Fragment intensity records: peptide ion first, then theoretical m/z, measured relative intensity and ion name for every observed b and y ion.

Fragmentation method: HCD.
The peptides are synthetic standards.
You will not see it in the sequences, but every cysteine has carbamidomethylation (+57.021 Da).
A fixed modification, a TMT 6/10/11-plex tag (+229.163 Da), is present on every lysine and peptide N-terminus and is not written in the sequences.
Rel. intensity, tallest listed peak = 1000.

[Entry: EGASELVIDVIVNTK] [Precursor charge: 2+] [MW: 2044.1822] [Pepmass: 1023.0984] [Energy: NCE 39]
359.213=470 "b1"
376.276=620 "y1"
416.234=270 "b2"
477.323=590 "y2"
487.271=420 "b3"
574.303=310 "b4"
591.366=870 "y3"
690.435=650 "y4"
703.346=1000 "b5"
803.519=320 "y5"
816.430=1000 "b6"
902.587=340 "y6"
915.498=780 "b7"
1017.614=260 "y7"
1028.583=280 "b8"
1130.698=230 "y8"
1143.609=650 "b9"
1229.767=130 "y9"
1242.678=260 "b10"
1342.851=60 "y10"
1355.762=150 "b11"
1471.893=20 "y11"
1558.925=20 "y12"
1568.873=20 "b13"
1686.984=20 "y14"
END

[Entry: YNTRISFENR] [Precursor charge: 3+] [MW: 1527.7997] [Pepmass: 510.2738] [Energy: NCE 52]
175.119=1000 "y1"
289.162=720 "y2"
382.716=260 "b4^2+"
393.234=730 "b1"
418.204=170 "y3"
482.774=90 "b6^2+"
507.276=650 "b2"
556.309=30 "b7^2+"
565.273=180 "y4"
608.324=240 "b3"
652.305=450 "y5"
765.389=220 "y6"
END

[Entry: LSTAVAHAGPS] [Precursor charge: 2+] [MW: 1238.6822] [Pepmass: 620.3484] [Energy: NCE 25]
203.103=230 "y2"
260.124=90 "y3"
331.161=180 "y4"
343.254=40 "b1"
430.286=20 "b2"
455.271=820 "b7^2+"
468.220=150 "y5"
490.790=1000 "b8^2+"
519.301=970 "b9^2+"
531.334=20 "b3"
539.257=70 "y6"
567.827=80 "b10^2+"
602.371=80 "b4"
638.326=20 "y7"
701.440=160 "b5"
772.477=430 "b6"
897.442=20 "y10"
909.536=190 "b7"
980.573=40 "b8"
1037.594=40 "b9"
END

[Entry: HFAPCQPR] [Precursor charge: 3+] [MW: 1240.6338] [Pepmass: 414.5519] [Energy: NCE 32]
175.119=370 "y1"
184.118=60 "b1^2+"
257.652=190 "b2^2+"
272.172=120 "y2"
293.171=60 "b3^2+"
329.160=260 "y5^2+"
367.229=1000 "b1"
400.230=170 "y3"
514.298=320 "b2"
560.261=360 "y4"
585.335=270 "b3"
657.314=720 "y5"
728.351=30 "y6"
END

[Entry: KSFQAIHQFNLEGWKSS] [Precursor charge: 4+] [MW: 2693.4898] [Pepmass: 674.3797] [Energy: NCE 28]
193.082=62 "y2"
424.261=78 "b7^3+"
466.947=453 "b8^3+"
510.816=62 "b5^2+"
515.970=297 "b9^3+"
550.340=281 "y3"
553.984=1000 "b10^3+"
567.358=188 "b6^2+"
591.679=578 "b11^3+"
634.693=906 "b12^3+"
635.887=328 "b7^2+"
653.700=250 "b13^3+"
699.917=125 "b8^2+"
715.726=78 "b14^3+"
736.419=141 "y4"
773.451=78 "b9^2+"
793.441=641 "y5"
830.472=94 "b10^2+"
887.014=62 "b11^2+"
922.483=328 "y6"
951.536=47 "b12^2+"
980.046=47 "b13^2+"
1035.567=109 "y7"
1149.610=109 "y8"
1296.679=62 "y9"
END

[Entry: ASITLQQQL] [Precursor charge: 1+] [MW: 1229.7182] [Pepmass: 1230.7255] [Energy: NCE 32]
260.160=30 "y2"
301.207=210 "b1"
388.239=420 "b2"
501.323=550 "b3"
516.278=20 "y4"
602.371=1000 "b4"
629.362=10 "y5"
715.455=680 "b5"
730.409=10 "y6"
843.514=750 "b6"
971.572=450 "b7"
1099.631=250 "b8"
END

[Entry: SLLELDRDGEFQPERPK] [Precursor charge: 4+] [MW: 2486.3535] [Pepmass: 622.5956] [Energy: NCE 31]
315.218=333 "y3^2+"
428.266=111 "y5^2+"
430.286=111 "b2"
473.328=444 "y2"
528.816=111 "b7^2+"
529.953=1000 "y11^3+"
543.370=111 "b3"
565.830=444 "y7^2+"
586.330=778 "b8^2+"
605.990=889 "y13^3+"
658.862=778 "y9^2+"
672.413=444 "b4"
679.362=444 "b10^2+"
716.375=333 "y10^2+"
752.896=111 "b11^2+"
816.925=333 "b12^2+"
900.524=333 "b6"
929.973=111 "b14^2+"
END

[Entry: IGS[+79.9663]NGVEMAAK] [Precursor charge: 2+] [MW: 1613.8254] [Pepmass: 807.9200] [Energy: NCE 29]
343.254=600 "b1"
376.276=1000 "y1"
400.276=270 "b2"
447.313=380 "y2"
518.350=300 "y3"
649.390=340 "y4"
778.433=330 "y5"
837.407=80 "b6"
877.501=80 "y6"
934.523=140 "y7"
966.450=90 "b7"
1048.566=320 "y8"
END

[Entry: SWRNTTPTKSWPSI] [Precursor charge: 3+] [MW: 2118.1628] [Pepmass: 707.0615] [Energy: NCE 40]
132.102=65 "y1"
219.134=413 "y2"
316.187=1000 "y3"
317.202=283 "b1"
330.195=217 "b3^2+"
387.216=130 "b4^2+"
437.740=65 "b5^2+"
488.264=174 "b6^2+"
502.266=130 "y4"
503.282=152 "b2"
572.832=43 "y8^2+"
587.314=239 "b8^2+"
659.383=152 "b3"
730.901=261 "y11^2+"
765.943=261 "b9^2+"
773.426=87 "b4"
809.459=478 "b10^2+"
902.499=174 "b11^2+"
946.556=87 "y6"
975.521=65 "b6"
1144.656=130 "y8"
1173.621=87 "b8"
END

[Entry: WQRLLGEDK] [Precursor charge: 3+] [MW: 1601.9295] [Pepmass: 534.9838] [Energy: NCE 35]
246.155=20 "y2^2+"
339.187=10 "y4^2+"
350.708=410 "b3^2+"
376.276=760 "y1"
395.729=20 "y5^2+"
407.250=90 "b4^2+"
416.250=250 "b1"
463.792=90 "b5^2+"
491.303=460 "y2"
492.303=130 "b6^2+"
530.322=60 "y7^2+"
544.308=160 "b2"
556.824=200 "b7^2+"
594.351=140 "y8^2+"
614.338=800 "b8^2+"
620.345=190 "y3"
677.367=1000 "y4"
700.409=30 "b3"
790.451=350 "y5"
813.493=20 "b4"
903.535=200 "y6"
926.577=30 "b5"
983.599=10 "b6"
1112.641=30 "b7"
1227.668=30 "b8"
END

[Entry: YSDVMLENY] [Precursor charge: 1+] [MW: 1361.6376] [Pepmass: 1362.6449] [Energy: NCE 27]
393.234=100 "b1"
480.266=80 "b2"
595.292=600 "b3"
669.291=10 "y5"
694.361=500 "b4"
825.401=780 "b5"
938.485=750 "b6"
1067.528=1000 "b7"
1181.571=500 "b8"
END

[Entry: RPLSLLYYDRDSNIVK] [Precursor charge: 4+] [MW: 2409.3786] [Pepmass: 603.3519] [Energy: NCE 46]
193.639=30 "b1^2+"
298.708=20 "b3^2+"
342.224=150 "b4^2+"
376.276=1000 "y1"
386.271=170 "b1"
398.766=150 "b5^2+"
455.308=250 "b6^2+"
475.344=580 "y2"
530.819=110 "y7^2+"
536.839=210 "b7^2+"
541.302=40 "b11^3+"
588.428=90 "y3"
608.326=60 "b13^3+"
618.371=60 "b8^2+"
669.864=80 "y9^2+"
675.885=190 "b9^2+"
683.440=50 "b4"
702.471=30 "y4"
751.396=110 "y10^2+"
753.935=20 "b10^2+"
789.503=60 "y5"
796.524=80 "b5"
807.938=50 "y11^2+"
811.449=50 "b11^2+"
854.965=20 "b12^2+"
909.608=110 "b6"
911.986=130 "b13^2+"
1072.672=60 "b7"
1350.762=30 "b9"
END

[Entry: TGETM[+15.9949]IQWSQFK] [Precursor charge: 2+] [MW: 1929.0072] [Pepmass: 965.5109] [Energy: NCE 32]
331.218=170 "b1"
376.276=640 "y1"
388.239=70 "b2"
517.282=300 "b3"
523.344=280 "y2"
618.330=180 "b4"
651.403=200 "y3"
738.435=400 "y4"
765.365=130 "b5"
878.449=110 "b6"
924.514=1000 "y5"
1006.508=150 "b7"
1052.573=300 "y6"
1165.657=140 "y7"
1192.587=90 "b8"
1279.619=50 "b9"
1312.692=30 "y8"
1407.678=100 "b10"
1413.740=40 "y9"
1554.746=60 "b11"
1599.804=40 "y11"
END